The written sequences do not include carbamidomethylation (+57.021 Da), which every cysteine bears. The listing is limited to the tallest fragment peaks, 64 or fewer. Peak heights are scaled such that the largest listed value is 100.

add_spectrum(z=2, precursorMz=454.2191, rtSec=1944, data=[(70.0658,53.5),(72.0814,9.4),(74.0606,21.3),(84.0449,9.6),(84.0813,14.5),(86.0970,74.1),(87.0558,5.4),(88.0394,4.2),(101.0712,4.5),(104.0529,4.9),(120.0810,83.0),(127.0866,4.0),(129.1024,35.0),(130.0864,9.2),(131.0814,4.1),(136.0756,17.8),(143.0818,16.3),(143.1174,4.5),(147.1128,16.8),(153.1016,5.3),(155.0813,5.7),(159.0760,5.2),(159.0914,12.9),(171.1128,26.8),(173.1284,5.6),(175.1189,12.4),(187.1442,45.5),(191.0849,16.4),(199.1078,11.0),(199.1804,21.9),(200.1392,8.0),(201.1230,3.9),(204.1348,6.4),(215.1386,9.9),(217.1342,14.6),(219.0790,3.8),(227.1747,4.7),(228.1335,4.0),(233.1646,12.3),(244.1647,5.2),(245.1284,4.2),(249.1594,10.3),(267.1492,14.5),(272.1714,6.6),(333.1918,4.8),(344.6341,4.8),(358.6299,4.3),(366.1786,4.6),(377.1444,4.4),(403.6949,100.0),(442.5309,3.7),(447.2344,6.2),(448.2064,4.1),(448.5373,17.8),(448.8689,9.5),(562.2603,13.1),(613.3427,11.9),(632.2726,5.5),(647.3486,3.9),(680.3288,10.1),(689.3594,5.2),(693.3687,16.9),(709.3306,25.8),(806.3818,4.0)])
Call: TPFDNWK [0.99]
Modified residues: none
Chemical formula: C43H58N10O12
Calculated monoisotopic mass: 906.4236 Da
Matched intensity: 51%
Bond coverage: 6 of 6
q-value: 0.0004
Protein match: Vitellogenin domain-containing protein (PSYICH_LOCUS4632, A0A9P0G871)
Location: 1583-1589
Taxon: Psylliodes chrysocephalus
Order taken from the database: none
Peak labels:
| m/z | ion |
|---|---|
| 70.0658 | imm. P |
| 74.0606 | a1 |
| 84.0813 | imm. K-NH3 |
| 87.0558 | imm. N |
| 88.0394 | imm. D |
| 120.0810 | imm. F |
| 129.1024 | y1-H2O |
| 130.0864 | y1-NH3 |
| 147.1128 | y1 |
| 159.0914 | imm. W |
| 171.1128 | a2 |
| 199.1078 | b2 |
| 217.1342 | internal PF-CO |
| 245.1284 | internal PF |
| 333.1918 | y2 |
| 377.1444 | internal FDN |
| 403.6949 | y6(2+) |
| 447.2344 | y3 |
| 562.2603 | y4 |
| 709.3306 | y5 |
| 806.3818 | y6 |

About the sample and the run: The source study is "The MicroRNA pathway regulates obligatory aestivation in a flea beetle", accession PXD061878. Origin (species): Psylliodes chrysocephalus. The sample: material: whole body, adult females (pool of 4). Proteins were subjected to digestion with trypsin. Data were collected with HCD fragmentation on Q Exactive.